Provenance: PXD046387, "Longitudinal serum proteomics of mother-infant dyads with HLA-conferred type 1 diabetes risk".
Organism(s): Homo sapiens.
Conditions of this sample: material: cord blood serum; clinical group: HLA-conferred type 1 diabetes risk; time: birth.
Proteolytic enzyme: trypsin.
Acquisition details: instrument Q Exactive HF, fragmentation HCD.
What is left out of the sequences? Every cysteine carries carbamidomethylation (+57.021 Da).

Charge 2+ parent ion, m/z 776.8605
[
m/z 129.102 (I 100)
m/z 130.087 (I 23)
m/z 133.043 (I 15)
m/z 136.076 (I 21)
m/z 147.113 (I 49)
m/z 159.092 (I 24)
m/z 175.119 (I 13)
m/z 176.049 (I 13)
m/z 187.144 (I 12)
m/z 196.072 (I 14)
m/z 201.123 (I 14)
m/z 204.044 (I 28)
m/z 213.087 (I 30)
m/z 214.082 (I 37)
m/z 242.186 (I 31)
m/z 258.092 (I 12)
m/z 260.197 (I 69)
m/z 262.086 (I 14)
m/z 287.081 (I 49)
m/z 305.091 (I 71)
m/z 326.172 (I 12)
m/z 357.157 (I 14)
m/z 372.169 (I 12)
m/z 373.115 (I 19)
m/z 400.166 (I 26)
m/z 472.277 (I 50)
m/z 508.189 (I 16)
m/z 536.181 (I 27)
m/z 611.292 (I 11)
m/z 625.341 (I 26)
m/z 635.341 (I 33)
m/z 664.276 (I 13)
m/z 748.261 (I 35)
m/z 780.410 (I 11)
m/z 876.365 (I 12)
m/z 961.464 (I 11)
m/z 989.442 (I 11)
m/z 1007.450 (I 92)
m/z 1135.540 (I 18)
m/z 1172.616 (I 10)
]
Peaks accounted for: 147.113 = y1 +K, 260.197 = y2 +I, 472.277 = y4 +PD, 635.341 = y5 +Y, 1007.450 = y8 +PCD, 1135.540 = y9 +K, 204.044 = b1 +[Carbamyl]-C, 305.091 = b2 +T, 129.102 = y1-H2O, 130.087 = y1-NH3, 242.186 = y2-H2O, 989.442 = y8-H2O, 287.081 = b2-H2O, 400.166 = b3-H2O, 176.049 = a1, 213.087 = internal PD, 258.092 = internal PC, 326.172 = internal PDI, 373.115 = internal PCD, 536.181 = internal PCDY, 748.261 = internal PCDYPD, 133.043 = imm(C(cam)), 136.076 = imm(Y)
First choice: [Carbamyl]-CTLKPCDYPDIK
How sure: fairly high
Calculated monoisotopic mass: 1551.7062 Da; Precursor mass error: +0.2 ppm; Explained intensity: 76%; Backbone bonds with an ion: 8 of 11; Protein: Complement factor H (CFH, P08603); Location: 320-331